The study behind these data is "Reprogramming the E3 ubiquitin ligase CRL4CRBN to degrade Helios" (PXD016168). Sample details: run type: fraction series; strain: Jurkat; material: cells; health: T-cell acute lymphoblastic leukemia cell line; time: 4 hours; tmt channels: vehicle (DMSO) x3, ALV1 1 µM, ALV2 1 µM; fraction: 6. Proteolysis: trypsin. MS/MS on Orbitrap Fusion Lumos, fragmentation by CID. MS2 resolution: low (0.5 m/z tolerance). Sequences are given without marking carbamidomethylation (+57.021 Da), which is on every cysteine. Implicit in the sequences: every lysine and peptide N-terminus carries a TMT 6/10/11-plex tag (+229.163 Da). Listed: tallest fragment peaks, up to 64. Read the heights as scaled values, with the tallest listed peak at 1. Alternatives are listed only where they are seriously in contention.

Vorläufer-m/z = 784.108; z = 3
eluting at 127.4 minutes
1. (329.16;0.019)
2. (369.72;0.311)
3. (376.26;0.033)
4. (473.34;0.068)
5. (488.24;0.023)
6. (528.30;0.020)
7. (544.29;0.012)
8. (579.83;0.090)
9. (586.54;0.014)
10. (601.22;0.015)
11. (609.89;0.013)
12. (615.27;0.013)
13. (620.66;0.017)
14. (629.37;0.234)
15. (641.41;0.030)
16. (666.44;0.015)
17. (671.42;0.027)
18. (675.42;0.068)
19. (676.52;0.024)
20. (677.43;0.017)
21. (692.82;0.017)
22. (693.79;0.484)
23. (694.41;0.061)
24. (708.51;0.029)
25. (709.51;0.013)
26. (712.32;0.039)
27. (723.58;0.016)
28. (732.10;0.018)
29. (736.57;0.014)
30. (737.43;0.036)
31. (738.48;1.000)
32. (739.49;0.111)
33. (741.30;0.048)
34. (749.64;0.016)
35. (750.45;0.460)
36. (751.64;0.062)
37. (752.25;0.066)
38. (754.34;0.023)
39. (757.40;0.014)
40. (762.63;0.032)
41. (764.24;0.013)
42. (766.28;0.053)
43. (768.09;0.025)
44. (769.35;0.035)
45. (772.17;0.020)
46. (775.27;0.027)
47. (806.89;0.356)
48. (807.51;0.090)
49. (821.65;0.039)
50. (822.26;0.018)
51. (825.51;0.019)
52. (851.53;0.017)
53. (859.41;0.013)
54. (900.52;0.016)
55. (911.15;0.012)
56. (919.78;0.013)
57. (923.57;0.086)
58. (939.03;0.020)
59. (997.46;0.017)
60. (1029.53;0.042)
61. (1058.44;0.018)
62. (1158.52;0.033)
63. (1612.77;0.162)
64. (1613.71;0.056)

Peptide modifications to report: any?
Yes. Present: oxidation on M4.

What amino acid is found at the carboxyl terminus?
K (lysine).

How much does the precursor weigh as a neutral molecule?
The m/z less the proton mass (1.00728), all multiplied by 3, is 2349.302 Da.

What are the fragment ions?
ion	m/z
y1 +K	376.26
y2 +P	473.34
y4 +PA	641.41
y5 +P	738.48
y5^2	369.72
b3 +VAQ	528.30
b4 +M(ox)	675.42
b6 +PQ	900.52
b7 +E	1029.53
b8 +E	1158.52
b8^2	579.83
b9^2 +V	629.37
b10^2 +E	693.79
b11^2 +L	750.45
b12 +L	1612.77
b12^2	806.89
b5-H2O	754.34
b11-H2O^2	741.30
b4+i	676.52
y5+i	739.49
b12+i	1613.71

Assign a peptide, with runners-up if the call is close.
#1 VAQM(ox)PQEEVELLPPAPK | 99%

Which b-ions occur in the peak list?
b3, b4, b6, b7, b8, b9, b10, b11 and b12.